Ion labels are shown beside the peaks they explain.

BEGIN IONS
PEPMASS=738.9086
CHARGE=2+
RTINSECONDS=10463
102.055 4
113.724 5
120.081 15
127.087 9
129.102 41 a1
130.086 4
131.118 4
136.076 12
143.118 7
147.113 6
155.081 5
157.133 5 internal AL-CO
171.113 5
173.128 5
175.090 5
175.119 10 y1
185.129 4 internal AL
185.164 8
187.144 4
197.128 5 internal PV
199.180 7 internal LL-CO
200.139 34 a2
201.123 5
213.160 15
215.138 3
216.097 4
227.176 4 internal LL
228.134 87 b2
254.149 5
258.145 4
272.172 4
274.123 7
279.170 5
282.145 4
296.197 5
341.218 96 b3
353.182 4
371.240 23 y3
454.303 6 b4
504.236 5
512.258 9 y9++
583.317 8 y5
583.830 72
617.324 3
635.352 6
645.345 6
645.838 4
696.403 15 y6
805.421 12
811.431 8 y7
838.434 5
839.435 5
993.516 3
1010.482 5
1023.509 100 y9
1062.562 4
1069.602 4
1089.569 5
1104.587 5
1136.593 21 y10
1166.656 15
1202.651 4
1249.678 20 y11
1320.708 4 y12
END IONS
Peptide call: [Carbamidomethyl]-VALLPDDLPDPVR
Posterior probability: 0.80
Competing matches: none
Precursor neutral mass: 1475.803 Da

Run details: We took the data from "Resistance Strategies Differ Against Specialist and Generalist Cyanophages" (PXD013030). Experimental condition: organism: Synechococcus; treatment: cyanophage infection. The digestion used trypsin. The mass spectrometer used was Q Exactive, with HCD as the fragmentation method.